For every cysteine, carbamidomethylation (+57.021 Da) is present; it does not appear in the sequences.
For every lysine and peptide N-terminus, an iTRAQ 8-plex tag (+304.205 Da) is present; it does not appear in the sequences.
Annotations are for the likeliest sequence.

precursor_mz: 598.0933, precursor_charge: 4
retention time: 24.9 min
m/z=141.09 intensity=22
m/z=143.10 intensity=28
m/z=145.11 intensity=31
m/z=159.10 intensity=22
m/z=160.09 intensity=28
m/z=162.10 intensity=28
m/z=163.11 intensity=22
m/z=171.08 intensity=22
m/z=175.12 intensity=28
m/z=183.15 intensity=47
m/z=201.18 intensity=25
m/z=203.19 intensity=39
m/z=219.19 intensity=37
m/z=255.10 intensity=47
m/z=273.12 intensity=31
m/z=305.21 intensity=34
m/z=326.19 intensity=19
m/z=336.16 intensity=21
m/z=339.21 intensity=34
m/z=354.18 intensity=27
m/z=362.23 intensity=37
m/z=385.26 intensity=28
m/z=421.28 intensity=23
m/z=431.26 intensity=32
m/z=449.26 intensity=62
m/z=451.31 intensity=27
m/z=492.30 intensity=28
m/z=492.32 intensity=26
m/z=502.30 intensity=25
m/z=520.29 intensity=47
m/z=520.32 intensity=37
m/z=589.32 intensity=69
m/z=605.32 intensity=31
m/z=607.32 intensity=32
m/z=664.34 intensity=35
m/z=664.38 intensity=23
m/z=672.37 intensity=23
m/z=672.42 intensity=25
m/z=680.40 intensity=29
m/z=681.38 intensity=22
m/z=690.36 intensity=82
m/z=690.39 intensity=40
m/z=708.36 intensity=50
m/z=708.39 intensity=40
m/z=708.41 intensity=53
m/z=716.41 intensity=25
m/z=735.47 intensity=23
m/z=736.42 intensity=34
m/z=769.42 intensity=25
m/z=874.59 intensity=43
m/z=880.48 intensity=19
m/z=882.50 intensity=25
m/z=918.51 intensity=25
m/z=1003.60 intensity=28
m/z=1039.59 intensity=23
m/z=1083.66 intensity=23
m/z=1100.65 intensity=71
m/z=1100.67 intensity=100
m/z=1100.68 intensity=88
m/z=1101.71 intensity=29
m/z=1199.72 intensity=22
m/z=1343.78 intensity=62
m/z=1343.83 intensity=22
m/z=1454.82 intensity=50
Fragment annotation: {"175.12": "y1 +R", "385.26": "y3 +PL", "874.59": "y5 +GK", "1003.60": "y6 +E", "1100.67": "y7 +P", "1199.72": "y8 +V", "1343.78": "y10 +GS", "736.42": "y11²⁺ +Q", "362.23": "b1 +G", "449.26": "b2 +S", "520.29": "b3 +A", "607.32": "b4 +S", "708.39": "b5 +T", "918.51": "b7 +PI", "1083.66": "y7-NH3", "1454.82": "y11-NH3", "431.26": "b2-H2O", "502.30": "b3-H2O", "589.32": "b4-H2O", "690.36": "b5-H2O", "421.28": "a2", "492.32": "a3", "305.21": "intact tag"}
Sequence: GSASTPIQGSVPEGKPLR - 99%
Mods: only the fixed ones
Elemental formula: C90[13C]14H177N29[15N]2O32
Monoisotopic mass: 2388.3586 Da
Cleavages seen: 13 of 17
Species: Felis catus

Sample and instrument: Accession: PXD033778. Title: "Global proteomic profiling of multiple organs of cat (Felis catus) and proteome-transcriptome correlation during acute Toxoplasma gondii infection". In terms of species, the sample is from Felis catus. Sample conditions: time: 7 days post-infection. Digestion: trypsin. Instrument of acquisition: TripleTOF 5600.